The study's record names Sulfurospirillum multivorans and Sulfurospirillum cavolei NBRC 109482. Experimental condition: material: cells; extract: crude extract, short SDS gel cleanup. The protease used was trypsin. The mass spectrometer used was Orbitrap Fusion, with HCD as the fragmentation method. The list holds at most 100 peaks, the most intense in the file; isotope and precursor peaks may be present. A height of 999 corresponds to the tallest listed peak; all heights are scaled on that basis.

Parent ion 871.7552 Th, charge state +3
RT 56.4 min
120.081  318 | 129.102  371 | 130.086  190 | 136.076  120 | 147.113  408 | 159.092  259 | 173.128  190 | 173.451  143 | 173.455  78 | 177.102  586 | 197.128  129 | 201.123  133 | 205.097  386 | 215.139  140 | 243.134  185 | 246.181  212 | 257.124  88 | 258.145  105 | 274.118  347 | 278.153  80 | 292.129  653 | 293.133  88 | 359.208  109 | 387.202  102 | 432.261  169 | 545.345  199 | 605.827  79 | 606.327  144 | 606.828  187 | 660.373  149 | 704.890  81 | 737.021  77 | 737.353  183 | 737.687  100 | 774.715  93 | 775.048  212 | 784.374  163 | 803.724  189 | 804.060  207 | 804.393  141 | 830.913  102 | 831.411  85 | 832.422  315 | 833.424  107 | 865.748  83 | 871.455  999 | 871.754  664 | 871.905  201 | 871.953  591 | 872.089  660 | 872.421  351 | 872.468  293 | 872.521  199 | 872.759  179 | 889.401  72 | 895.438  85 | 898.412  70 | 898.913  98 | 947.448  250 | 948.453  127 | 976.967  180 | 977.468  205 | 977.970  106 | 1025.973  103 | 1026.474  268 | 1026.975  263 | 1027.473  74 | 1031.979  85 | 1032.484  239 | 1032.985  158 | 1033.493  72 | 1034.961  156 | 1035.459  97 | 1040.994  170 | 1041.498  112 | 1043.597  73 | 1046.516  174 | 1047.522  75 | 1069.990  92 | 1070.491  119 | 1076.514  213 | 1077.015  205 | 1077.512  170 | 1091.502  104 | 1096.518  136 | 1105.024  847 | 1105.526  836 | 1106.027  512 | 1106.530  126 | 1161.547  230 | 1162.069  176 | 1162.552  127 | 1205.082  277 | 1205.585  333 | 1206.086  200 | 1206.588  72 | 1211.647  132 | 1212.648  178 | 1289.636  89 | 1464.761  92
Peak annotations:
ion	m/z
y1 +K	147.113
y2 +V	246.181
y3 +W	432.261
y4 +L	545.345
y5 +D	660.373
y7 +GD	832.422
y8 +D	947.448
y9 +V	1046.516
y10 +D	1161.547
y11 +K	1289.636
y14^2+ +KQD	830.913
y15^2+ +E	895.438
y16^2+ +Y	976.967
y17^2+ +Q	1040.994
y18^2+ +A	1076.514
y19^2+ +G	1105.024
y20^3+ +L	774.715
y21^2+ +S	1205.082
y21^3+	803.724
b2 +GF	205.097
b3 +S	292.129
b14^2+	784.374
b19^2+	1034.961
b20^2+ +L	1091.502
y1-H2O	129.102
y1-NH3	130.086
y17-NH3^2+	1032.484
y19-NH3^2+	1096.518
b3-H2O	274.118
b4-H2O	387.202
a2	177.102
parent-H2O^3+	865.748
parent^3+	871.754
internal-SL-CO	173.128
internal-SL	201.123
internal-GAQ	257.124
internal-EK	258.145
immonium F	120.081
immonium Y	136.076
immonium W	159.092
b3 M+1	293.133
y20^3+ M+1	775.048
y21^3+ M+1	804.060
y21^3+ M+2	804.393
y14^2+ M+1	831.411
y7 M+1	833.424
parent^3+ M+1	872.089
parent^3+ M+2	872.421
parent^3+ M+3	872.759
y8 M+1	948.453
y16^2+ M+1	977.468
y16^2+ M+2	977.970
y17-NH3^2+ M+1	1032.985
y17-NH3^2+ M+2	1033.493
b19^2+ M+1	1035.459
y17^2+ M+1	1041.498
y9 M+1	1047.522
y18^2+ M+1	1077.015
y18^2+ M+2	1077.512
y19^2+ M+1	1105.526
y19^2+ M+2	1106.027
y19^2+ M+3	1106.530
y10 M+1	1162.552
y21^2+ M+1	1205.585
y21^2+ M+2	1206.086
y21^2+ M+3	1206.588
First choice: GFSLGAQYEKQDKDVDGDDLWVK
Est. probability: 99%
Modified residues: none | Molecular formula: C116H173N29O40 | Theoretical neutral mass: 2612.2395 Da | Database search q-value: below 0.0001 | Protein match: Outer membrane porin (SMUL_0636, A0AA86AJX8) | Protein positions: 401-423 | Organism: Sulfurospirillum multivorans | Observed mass: 2612.244 Da